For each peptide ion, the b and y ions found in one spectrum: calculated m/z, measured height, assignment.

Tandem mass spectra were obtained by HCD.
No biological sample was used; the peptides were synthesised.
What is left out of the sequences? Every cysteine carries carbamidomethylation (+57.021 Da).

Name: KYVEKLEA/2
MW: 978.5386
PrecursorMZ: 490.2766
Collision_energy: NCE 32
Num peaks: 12
219.098 18 y2
292.166 32 b2
332.182 14 y3
381.231 9 b6(2+)
391.234 27 b3
445.753 27 b7(2+)
460.277 82 y4
520.277 73 b4
589.319 64 y5
688.388 100 y6
761.456 27 b6
851.451 77 y7

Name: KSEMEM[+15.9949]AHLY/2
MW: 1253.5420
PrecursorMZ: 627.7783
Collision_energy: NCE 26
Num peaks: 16
182.081 5 y1
216.134 5 b2
295.165 18 y2
345.177 2 b3
432.224 7 y3
480.699 100 b8(2+)
503.261 2 y4
537.241 61 b9(2+)
605.260 5 b5
650.297 5 y5
779.339 7 y6
823.332 9 b7
910.380 9 y7
960.391 25 b8
1039.422 9 y8
1126.454 34 y9

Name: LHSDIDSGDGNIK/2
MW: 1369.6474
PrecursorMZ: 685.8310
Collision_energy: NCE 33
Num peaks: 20
147.113 12 y1
251.150 100 b2
260.197 6 y2
338.182 10 b3
374.240 3 y3
431.261 22 y4
453.209 10 b4
546.288 2 y5
566.293 4 b5
603.310 5 y6
629.289 36 y12(2+)
681.320 4 b6
690.342 15 y7
768.352 1 b7
805.369 11 y8
918.453 8 y9
940.401 2 b9
1033.480 9 y10
1111.465 6 b11
1120.512 43 y11

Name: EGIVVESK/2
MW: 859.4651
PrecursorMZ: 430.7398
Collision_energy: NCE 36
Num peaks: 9
147.113 24 y1
187.071 13 b2
234.145 100 y2
300.155 5 b3
363.187 32 y3
462.256 50 y4
561.324 31 y5
674.408 2 y6
731.430 2 y7

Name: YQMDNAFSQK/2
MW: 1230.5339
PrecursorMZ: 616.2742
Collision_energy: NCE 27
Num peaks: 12
147.113 8 y1
275.171 3 y2
292.129 53 b2
362.203 13 y3
423.170 2 b3
509.272 9 y4
534.743 4 y9(2+)
580.309 4 y5
694.352 12 y6
809.379 26 y7
940.419 100 y8
1068.478 5 y9

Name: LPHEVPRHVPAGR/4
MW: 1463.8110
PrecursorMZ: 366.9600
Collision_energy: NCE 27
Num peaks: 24
175.119 6 y1
200.619 65 y4(2+)
211.144 5 b2
232.140 10 y2
250.153 1 y5(2+)
303.178 35 y3
322.847 2 b8(3+)
330.198 2 y9(3+)
348.203 1 b3
400.230 76 y4
415.238 5 b7(2+)
418.899 100 y11(3+)
445.259 17 y8(2+)
451.250 46 y12(3+)
483.767 22 b8(2+)
494.794 18 y9(2+)
499.299 2 y5
533.301 4 b9(2+)
559.315 57 y10(2+)
576.314 2 b5
627.844 25 y11(2+)
636.358 4 y6
829.468 2 b7
966.527 2 b8

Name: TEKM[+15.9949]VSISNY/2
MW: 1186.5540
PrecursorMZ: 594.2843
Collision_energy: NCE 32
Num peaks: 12
182.081 100 y1
231.098 67 b2
296.124 34 y2
346.668 13 b6(2+)
359.193 14 b3
383.156 13 y3
506.228 14 b4
605.296 36 b5
692.328 48 b6
805.412 28 b7
957.471 8 y8
1006.487 11 b9

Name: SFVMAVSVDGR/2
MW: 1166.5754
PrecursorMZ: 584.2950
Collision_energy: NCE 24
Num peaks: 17
175.119 2 y1
232.140 12 y2
235.108 73 b2
334.176 64 b3
347.167 12 y3
417.711 6 y8(2+)
446.236 14 y4
465.217 12 b4
467.245 12 y9(2+)
533.268 68 y5
536.254 21 b5
632.336 71 y6
635.322 12 b6
703.373 94 y7
722.354 3 b7
834.414 100 y8
933.482 49 y9

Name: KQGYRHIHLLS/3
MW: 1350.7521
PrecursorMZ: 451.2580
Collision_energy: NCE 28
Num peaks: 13
106.050 10 y1
110.071 6 immonium H
219.134 16 y2
257.161 1 b2
317.177 2 b5(2+)
442.248 5 b7(2+)
469.277 2 y4
510.778 95 b8(2+)
548.307 6 y9(2+)
567.320 100 b9(2+)
612.336 11 y10(2+)
623.862 9 b10(2+)
883.490 3 b7

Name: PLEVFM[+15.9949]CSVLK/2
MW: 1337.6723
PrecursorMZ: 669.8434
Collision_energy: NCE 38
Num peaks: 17
147.113 30 y1
211.144 100 b2
260.197 27 y2
340.187 82 b3
359.265 9 y3
377.185 1 y6(2+)
439.255 18 b4
446.297 17 y4
450.720 3 y7(2+)
586.324 10 b5
606.328 22 y5
733.359 4 b6
753.363 9 y6
900.432 14 y7
999.500 8 y8
1128.543 8 y9
1241.627 4 y10

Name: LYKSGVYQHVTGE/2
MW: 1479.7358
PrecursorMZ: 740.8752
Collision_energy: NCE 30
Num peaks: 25
148.060 17 y1
205.082 23 y2
277.155 26 b2
306.130 40 y3
405.198 11 y4
405.250 11 b3
492.282 31 b4
538.780 60 b9(2+)
542.257 63 y5
549.303 11 b5
588.314 31 b10(2+)
602.801 91 y11(2+)
638.838 29 b11(2+)
648.372 29 b6
667.349 11 b12(2+)
670.315 23 y6
684.333 49 y12(2+)
811.435 11 b7
833.379 26 y7
939.493 31 b8
989.469 31 y9
1076.501 100 y10
1175.621 20 b10
1204.596 31 y11
1367.659 9 y12

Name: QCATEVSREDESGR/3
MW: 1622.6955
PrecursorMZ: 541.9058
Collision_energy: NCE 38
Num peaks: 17
175.119 13 y1
232.140 3 y2
289.096 5 b2
319.172 24 y3
360.134 1 b3
424.696 5 y7(2+)
448.215 31 y4
468.212 31 y8(2+)
517.747 59 y9(2+)
563.242 10 y5
582.268 51 y10(2+)
632.792 74 y11(2+)
668.310 100 y12(2+)
692.285 14 y6
725.299 3 b13(2+)
748.326 22 y13(2+)
932.425 1 b8